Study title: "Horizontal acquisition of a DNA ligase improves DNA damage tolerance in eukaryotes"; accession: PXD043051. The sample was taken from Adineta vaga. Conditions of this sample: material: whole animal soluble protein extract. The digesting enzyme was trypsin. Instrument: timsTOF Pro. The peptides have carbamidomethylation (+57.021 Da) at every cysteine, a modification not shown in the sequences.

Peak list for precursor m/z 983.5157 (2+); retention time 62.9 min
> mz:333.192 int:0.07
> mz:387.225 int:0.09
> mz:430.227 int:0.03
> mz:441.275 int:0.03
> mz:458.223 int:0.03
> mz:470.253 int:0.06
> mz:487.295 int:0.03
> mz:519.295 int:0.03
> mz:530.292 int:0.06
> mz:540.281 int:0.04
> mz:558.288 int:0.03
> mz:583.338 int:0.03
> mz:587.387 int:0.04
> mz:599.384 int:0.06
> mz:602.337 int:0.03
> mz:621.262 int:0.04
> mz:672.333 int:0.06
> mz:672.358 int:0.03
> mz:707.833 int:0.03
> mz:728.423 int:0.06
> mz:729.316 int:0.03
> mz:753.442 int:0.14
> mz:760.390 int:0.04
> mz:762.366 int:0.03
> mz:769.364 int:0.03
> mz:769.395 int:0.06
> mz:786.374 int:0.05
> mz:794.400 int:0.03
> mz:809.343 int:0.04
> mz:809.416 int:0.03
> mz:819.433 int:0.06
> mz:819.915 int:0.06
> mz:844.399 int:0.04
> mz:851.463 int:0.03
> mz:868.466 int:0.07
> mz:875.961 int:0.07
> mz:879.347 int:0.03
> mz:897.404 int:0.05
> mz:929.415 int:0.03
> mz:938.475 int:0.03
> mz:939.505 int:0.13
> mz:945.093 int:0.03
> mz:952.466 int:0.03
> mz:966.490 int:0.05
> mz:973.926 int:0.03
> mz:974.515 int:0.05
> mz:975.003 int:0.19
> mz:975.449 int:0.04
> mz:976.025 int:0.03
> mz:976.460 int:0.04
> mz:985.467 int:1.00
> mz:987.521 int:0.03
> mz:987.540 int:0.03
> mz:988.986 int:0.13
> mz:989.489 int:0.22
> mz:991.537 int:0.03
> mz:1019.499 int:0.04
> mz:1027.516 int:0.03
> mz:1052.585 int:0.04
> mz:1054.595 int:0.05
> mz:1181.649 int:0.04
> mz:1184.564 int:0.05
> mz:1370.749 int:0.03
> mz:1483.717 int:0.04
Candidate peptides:
* TNLTQNNGAIADGLLHWK (prob. 99%)
Modified residues: none | Chemical formula: C86H136N26O27 | Error: +5.1 ppm | Bond coverage: 13 of 17 | Neutral mass: 1965.017 Da | Stretches of unproven order: T1-N2, G8-A9, G13-L14, W17-K18
Fragment assignments:
| m/z | ion |
|---|---|
| 975.003 | precursor-NH3++ |
| 753.442 | y6 |
| 939.505 | y8 |
| 875.961 | y16++ |
| 333.192 | y2 |
| 868.466 | y7 |
| 672.333 | b6 |
| 819.433 | y15++ |
| 470.253 | y3 |
| 530.292 | a5 |
| 974.515 | precursor-H2O++ |
| 786.374 | b7 |
| 897.404 | b9-NH3 |
| 540.281 | b5-H2O |
| 1052.585 | y9 |
| 760.390 | y14-NH3++ |
| 583.338 | y4 |
| 430.227 | b4 |
| 558.288 | b5 |
| 1027.516 | b10 |